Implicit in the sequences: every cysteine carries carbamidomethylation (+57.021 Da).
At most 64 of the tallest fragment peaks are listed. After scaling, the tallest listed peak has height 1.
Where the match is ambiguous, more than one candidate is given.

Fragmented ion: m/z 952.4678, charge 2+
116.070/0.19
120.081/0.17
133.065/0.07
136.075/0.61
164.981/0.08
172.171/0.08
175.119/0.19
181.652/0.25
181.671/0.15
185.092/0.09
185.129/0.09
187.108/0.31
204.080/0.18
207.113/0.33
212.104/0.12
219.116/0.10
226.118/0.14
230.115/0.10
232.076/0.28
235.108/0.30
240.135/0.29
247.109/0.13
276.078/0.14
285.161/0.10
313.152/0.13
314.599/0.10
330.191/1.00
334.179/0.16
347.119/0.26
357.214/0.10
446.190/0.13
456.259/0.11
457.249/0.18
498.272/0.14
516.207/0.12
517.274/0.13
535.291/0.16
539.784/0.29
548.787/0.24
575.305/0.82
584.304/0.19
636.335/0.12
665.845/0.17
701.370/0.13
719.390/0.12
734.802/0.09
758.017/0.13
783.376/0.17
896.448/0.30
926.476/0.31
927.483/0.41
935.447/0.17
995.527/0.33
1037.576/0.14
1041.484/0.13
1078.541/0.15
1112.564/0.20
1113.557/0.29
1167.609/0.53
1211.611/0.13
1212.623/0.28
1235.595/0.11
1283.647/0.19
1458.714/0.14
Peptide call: M(+15.99)VGPDPGLLVTAYAGVCAP
Confidence in the match: 0.99
Mods: oxidation on M1
Chemical formula: C84H134N20O26S2
Precursor error: -0.5 ppm
Backbone bonds with an ion: 9 of 18
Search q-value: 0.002
Organism: Mycobacterium tuberculosis
Precursor neutral mass: 1902.921 Da
Ion assignments: 136.075 [imm(Y)]; 1167.609 [b12]; 995.527 [b10]; 187.108 [y2]; 896.448 [b9]; 240.135 [b3-CH4SO]; 116.070 [y1]; 783.376 [b8]; 1078.541 [b11-H2O]; 1458.714 [b15]; 247.109 [b2]; 516.207 [b5]; 219.116 [a2]

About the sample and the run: The origin of the sample is Mycobacterium tuberculosis H37Rv. Digestion enzyme: trypsin. Acquisition was done on Orbitrap Eclipse.